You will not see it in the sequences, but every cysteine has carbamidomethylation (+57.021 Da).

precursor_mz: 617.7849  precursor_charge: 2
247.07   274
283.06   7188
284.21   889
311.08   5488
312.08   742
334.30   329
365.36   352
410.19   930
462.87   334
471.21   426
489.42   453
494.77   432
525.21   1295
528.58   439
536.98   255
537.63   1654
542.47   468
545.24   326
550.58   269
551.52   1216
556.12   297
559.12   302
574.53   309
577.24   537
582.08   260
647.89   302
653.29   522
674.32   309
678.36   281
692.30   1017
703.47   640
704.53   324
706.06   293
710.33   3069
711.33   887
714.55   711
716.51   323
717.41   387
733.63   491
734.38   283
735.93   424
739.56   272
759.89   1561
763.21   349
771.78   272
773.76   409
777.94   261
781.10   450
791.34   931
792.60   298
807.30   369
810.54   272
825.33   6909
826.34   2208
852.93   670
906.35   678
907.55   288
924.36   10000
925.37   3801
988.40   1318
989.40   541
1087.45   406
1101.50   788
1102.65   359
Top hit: FYVDGKYDLD
Confidence in the match: 0.99
Modified residues: none | Formula: C58H79N11O19 | Precursor error: -0.1 ppm | Share of listed intensity explained: 71% | Bond coverage: 7 of 9 | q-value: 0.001 | Source protein: Enolase 1-1 (eno101, P40370) | Taxon: Schizosaccharomyces pombe | Observed mass: 1233.555 Da | Order not fixed by the main ion series: K6-D8
What each peak is: [(247.07, "y2"), (653.29, "y5"), (710.33, "y6"), (825.33, "y7"), (924.36, "y8"), (1087.45, "y9"), (311.08, "b2"), (410.19, "b3"), (988.40, "b8"), (1101.50, "b9"), (551.52, "b9^2+"), (807.30, "y7-18"), (906.35, "y8-18"), (283.06, "a2"), (525.21, "y4 or b4"), (692.30, "b6-18 or y6-18"), (711.33, "y6 iso1"), (826.34, "y7 iso1"), (925.37, "y8 iso1"), (989.40, "b8 iso1"), (1102.65, "b9 iso1")]

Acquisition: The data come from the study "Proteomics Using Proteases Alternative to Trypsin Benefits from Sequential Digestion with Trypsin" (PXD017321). The sample derives from Schizosaccharomyces pombe OY26. Experimental condition: strain: oy26; material: whole cell lysate; extract: in-gel digest with GluC. The sample was digested using Glu-C. The spectra come from LTQ Orbitrap Elite, and fragmentation was by CID. Fragment m/z values are accurate only to about 0.5.